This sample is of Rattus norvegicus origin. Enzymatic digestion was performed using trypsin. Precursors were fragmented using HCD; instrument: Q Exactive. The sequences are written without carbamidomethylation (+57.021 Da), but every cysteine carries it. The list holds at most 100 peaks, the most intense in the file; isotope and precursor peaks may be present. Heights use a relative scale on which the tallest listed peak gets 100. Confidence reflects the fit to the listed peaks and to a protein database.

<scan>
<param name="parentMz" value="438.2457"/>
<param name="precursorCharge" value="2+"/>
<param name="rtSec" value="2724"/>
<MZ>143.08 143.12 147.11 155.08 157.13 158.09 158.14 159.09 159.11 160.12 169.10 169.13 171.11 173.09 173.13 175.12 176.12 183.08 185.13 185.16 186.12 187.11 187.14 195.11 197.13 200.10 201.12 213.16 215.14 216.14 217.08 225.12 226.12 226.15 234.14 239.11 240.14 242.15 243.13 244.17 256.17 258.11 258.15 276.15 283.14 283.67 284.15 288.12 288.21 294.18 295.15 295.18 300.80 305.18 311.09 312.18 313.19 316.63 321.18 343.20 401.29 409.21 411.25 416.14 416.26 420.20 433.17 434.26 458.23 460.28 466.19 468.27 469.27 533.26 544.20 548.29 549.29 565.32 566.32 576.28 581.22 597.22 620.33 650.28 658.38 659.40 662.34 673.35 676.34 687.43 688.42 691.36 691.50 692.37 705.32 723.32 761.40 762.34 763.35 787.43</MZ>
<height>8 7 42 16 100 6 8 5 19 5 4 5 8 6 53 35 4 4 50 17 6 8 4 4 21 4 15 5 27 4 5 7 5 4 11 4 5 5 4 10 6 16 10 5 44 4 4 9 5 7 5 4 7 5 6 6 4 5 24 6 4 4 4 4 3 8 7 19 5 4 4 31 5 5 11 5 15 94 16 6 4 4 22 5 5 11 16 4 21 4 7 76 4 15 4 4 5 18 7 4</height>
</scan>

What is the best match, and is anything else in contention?
ALAADISSK (99%)

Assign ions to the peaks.
147.11 -> y(1), 157.13 -> a(2), 158.14 -> a(2) isotope, 185.13 -> b(2), 234.14 -> y(2), 256.17 -> b(3), 258.11 -> internal AAD, 321.18 -> y(3), 434.26 -> y(4), 549.29 -> y(5), 620.33 -> y(6), 673.35 -> y(7)-H2O, 691.36 -> y(7), 692.37 -> y(7) isotope, 787.43 -> y(8)-NH3